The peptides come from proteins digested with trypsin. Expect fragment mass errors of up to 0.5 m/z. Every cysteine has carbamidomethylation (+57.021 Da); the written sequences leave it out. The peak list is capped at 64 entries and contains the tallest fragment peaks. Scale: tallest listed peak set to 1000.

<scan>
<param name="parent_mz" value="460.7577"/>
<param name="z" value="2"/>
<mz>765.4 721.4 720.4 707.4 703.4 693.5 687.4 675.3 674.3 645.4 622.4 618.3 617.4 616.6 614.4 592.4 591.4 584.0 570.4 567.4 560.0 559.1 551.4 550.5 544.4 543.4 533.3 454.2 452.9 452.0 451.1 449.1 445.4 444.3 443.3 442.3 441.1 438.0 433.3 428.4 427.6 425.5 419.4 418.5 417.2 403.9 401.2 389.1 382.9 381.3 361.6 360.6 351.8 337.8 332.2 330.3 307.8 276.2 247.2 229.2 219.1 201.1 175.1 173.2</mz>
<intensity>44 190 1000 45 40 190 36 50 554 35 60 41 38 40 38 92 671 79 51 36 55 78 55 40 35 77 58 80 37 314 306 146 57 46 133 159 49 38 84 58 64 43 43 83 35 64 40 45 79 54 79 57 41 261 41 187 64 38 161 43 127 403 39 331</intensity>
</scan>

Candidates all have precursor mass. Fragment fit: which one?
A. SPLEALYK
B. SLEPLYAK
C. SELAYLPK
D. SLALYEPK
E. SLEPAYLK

B; SLEPLYAK.

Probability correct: 99%
Marked peaks:
mz,ion
381.3,y3
591.4,y5
720.4,y6
201.1,b2
330.3,b3
173.2,a2
452.0,precursor-H2O^2+
592.4,y5 iso1
721.4,y6 iso1